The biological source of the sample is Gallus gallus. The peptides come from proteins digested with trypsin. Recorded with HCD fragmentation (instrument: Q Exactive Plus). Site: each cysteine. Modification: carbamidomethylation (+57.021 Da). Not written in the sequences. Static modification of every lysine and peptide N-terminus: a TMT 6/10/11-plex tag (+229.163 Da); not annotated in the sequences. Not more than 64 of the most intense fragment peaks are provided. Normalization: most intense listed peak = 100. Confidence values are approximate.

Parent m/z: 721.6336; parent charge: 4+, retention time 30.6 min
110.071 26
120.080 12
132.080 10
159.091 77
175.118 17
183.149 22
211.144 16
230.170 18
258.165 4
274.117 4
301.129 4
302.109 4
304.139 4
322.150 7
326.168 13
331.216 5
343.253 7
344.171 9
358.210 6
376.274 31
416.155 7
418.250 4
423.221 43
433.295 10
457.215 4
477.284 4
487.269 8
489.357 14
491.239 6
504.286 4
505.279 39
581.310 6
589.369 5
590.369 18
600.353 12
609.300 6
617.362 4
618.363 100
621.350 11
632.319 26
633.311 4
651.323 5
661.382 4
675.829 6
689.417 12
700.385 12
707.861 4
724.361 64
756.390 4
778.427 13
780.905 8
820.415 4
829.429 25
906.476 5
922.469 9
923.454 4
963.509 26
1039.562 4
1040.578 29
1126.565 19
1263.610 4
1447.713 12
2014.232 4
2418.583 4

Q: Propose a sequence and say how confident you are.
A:
  TSSLPPLDWPLPSHYGQCELK, probability 99%

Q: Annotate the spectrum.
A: 618.363: b4, 159.091: imm(W), 724.361: y10 2+, 423.221: int(PPLD), 505.279: b3, 376.274: y1, 1040.578: b8, 632.319: y8 2+, 110.071: imm(H), 963.509: y6, 829.429: y12 2+, 183.149: int(LP-CO), 1126.565: y7, 230.170: whole tag, 590.369: a4, 211.144: int(LP), 489.357: y2, 778.427: y4, 326.168: int(PLD), 1447.713: y10, 600.353: b4-H2O, 922.469: y13 2+, 487.269: b3-H2O, 780.905: y11 2+, 322.150: int(PSH), 675.829: y9 2+, 609.300: int(PPLDW), 331.216: b1, 820.415: y12-H2O 2+, 304.139: int(PSH-H2O), 301.129: int(HY), 477.284: a3, 418.250: b2

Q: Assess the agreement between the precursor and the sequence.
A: The error is +0.4 ppm, given a calculated m/z of 721.6333.

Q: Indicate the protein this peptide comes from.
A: Nuclear factor of activated T cells 3 (NFATC3, A0A1D5P8S9), residues 412 to 432.

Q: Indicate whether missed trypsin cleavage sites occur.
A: No missed cleavages.

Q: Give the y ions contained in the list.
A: y1, y2, y4, y6, y7, y8, y9, y10, y11, y12 and y13.